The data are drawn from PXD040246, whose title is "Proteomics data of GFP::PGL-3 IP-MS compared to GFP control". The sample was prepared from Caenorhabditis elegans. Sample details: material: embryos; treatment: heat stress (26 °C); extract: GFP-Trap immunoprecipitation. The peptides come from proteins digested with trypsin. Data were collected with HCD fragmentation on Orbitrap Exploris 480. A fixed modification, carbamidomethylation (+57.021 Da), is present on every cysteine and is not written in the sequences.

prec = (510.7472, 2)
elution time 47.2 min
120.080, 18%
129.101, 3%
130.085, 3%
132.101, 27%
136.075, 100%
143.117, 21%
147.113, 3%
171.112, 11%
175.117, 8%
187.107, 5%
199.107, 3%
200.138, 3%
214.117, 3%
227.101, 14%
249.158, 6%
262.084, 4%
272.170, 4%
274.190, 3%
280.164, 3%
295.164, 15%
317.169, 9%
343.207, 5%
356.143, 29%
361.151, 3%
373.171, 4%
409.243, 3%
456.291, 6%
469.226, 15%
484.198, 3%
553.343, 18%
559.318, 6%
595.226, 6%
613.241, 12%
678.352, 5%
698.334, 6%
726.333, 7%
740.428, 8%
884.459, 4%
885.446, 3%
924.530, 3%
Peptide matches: {"EGAPEELYL": "98%"}
Modified residues: none
Theoretical neutral mass: 1019.4811 Da
Intensity explained: 58%
Bonds covered: 4 of 8
Protein: Probable 26S proteasome regulatory subunit 4 (rpt-2, O16368)
Position in protein: 435-443
Protein's organism: Caenorhabditis elegans
Order not fixed by the main ion series: E1-E5
Ions assigned:
y1: 132.101
Imm-Y: 136.075
int PE-CO: 199.107
int PE: 227.101
y2: 295.164
int PEE: 356.143
int PEEL: 469.226
b5: 484.198
b6-H2O: 595.226
b6: 613.241
a7: 698.334
b7: 726.333